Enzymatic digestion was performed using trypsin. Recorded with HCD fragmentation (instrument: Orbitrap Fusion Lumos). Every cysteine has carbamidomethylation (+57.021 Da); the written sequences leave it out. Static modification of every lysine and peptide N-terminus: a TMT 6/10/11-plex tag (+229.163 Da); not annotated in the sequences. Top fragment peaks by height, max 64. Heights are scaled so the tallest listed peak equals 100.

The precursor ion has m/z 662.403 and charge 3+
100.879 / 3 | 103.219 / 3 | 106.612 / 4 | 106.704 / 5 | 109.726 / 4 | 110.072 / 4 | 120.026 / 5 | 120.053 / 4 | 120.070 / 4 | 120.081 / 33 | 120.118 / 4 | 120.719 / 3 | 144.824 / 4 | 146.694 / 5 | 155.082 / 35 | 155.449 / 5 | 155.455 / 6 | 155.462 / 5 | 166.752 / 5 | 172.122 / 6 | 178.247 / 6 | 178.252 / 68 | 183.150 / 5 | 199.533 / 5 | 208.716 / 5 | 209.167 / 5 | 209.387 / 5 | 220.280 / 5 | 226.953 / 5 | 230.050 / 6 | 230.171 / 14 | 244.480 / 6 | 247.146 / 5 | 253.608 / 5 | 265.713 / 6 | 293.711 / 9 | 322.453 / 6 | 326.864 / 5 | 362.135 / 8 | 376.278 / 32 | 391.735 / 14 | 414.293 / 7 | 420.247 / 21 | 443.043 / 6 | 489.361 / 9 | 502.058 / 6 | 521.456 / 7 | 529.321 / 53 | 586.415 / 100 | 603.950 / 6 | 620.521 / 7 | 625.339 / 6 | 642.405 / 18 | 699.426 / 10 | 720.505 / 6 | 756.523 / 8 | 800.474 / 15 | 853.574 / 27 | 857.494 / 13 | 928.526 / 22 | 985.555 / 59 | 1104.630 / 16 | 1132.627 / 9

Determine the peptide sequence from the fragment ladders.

Precursor m/z 662.403, charge 3+, neutral mass 1984.187 Da.

Starting from water plus a proton (19.018), the y series reads from the C-terminus:
y1 376.278: +357.260 = K(+229.16)
y2 489.361: +113.083 = L/I
y3 586.415: +97.054 = P
y5 756.523: +170.108 = a gap, perhaps A + V, or G + L/I
y6 853.574: +97.051 = P
MH+ - last y ion: 1131.62 = an unread stretch

b ladder as read from the N-terminus, with a proton (1.007) as the base:
b2 414.293: +413.286 = a gap, perhaps A + L/I, after taking off the terminal +229.16
b3 529.321: +115.028 = D
b4 642.405: +113.084 = L/I
b5 699.426: +57.021 = G
b6 800.474: +101.048 = T
b7 857.494: +57.020 = G
b8 928.526: +71.032 = A
b9 985.555: +57.029 = G
b10 1132.627: +147.072 = F

These singly charged ions give only part of the sequence: <gap 413.286>DLGTGAGFP<gap 170.108>PLK. I and L are not distinguished.

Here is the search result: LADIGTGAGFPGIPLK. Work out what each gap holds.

- (tmt)-LA: calculated 413.284, observed 413.286
- GI: calculated 170.106, observed 170.108
The whole peptide comes to 1984.176 Da, against 1984.187 measured.

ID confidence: 99%
Fragment annotation: {"Imm-F": 120.08, "int(PG)": 155.08, "intact tag": 230.17, "y(3)++": 293.71, "y(1)": 376.28, "b(2)": 414.29, "y(2)": 489.36, "b(3)": 529.32, "y(3)": 586.42, "b(4)": 642.41, "b(5)": 699.43, "y(5)": 756.52, "b(6)": 800.47, "y(6)": 853.57, "b(7)": 857.49, "b(8)": 928.53, "b(9)": 985.56, "a(10)": 1104.63, "b(10)": 1132.63}